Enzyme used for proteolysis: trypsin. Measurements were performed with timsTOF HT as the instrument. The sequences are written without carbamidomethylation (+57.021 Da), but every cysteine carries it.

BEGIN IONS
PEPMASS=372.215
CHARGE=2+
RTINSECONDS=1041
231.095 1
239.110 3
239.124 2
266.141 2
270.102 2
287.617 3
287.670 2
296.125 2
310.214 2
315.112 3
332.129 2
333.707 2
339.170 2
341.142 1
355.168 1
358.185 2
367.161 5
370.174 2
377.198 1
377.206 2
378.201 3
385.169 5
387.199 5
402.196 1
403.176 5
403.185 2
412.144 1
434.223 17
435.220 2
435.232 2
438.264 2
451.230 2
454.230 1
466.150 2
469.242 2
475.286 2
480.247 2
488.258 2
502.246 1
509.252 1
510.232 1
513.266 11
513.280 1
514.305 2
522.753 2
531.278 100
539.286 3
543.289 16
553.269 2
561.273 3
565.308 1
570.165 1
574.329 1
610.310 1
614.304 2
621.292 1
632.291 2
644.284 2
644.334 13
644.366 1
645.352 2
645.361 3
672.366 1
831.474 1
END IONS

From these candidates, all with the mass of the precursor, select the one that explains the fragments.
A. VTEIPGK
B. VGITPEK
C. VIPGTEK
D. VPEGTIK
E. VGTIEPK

VIPGTEK, choice C. Number of matched b and y ions: 1 for A, 1 for B, 6 for C, 1 for D and 1 for E.

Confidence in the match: 0.85
Fragment annotation: 266.141 = y5++; 310.214 = b3; 377.206 = y3; 434.223 = y4; 513.266 = y5-H2O; 531.278 = y5; 644.366 = y6